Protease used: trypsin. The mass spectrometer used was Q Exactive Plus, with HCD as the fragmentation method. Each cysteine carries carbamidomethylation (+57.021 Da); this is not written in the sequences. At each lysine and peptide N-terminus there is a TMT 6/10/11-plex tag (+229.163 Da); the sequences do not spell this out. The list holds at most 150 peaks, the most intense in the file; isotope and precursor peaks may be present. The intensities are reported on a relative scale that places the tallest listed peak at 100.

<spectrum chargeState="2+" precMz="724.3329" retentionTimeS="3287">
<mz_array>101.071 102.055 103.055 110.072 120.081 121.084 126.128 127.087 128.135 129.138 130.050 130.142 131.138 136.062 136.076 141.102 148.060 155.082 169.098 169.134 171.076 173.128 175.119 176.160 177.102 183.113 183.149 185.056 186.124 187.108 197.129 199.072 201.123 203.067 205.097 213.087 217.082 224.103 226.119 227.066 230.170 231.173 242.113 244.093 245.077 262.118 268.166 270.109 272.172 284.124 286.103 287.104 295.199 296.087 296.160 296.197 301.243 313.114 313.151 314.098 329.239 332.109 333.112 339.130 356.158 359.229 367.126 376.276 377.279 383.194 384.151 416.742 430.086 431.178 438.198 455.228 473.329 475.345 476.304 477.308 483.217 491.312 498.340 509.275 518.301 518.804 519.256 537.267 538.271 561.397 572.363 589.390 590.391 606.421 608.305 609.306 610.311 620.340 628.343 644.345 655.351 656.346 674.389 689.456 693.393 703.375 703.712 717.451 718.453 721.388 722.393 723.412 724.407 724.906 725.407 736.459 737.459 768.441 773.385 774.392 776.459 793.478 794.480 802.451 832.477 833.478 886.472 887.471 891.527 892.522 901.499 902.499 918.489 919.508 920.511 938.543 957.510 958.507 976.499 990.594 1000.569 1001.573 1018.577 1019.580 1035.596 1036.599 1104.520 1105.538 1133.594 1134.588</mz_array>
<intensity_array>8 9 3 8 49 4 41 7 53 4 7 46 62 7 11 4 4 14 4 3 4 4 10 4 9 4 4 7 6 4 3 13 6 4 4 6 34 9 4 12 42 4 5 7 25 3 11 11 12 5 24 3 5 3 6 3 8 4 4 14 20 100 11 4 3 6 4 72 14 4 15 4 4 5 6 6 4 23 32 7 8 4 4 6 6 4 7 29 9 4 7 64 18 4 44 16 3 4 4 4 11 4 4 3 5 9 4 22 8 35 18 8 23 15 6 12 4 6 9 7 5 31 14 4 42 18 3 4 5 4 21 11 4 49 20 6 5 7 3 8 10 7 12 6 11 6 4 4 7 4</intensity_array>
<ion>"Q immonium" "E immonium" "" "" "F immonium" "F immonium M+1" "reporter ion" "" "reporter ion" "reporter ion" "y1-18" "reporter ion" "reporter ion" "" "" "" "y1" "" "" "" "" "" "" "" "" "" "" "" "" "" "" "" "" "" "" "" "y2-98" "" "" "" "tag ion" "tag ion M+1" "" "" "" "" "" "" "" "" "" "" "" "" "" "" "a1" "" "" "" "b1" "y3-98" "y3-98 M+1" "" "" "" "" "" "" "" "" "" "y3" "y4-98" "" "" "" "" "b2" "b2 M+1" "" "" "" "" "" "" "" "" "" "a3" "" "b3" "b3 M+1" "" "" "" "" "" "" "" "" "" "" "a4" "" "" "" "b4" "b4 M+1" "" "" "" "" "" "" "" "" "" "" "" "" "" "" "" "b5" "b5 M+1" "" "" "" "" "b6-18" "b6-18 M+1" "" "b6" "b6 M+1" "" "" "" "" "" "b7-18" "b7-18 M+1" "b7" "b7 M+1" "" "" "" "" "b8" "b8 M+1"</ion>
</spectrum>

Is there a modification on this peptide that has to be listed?
Yes, report phosphorylation on S9.

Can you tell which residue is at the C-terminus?
The residue is glutamate (E).

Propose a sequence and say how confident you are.
- VFLQDSVDS[Phospho]E (near certain)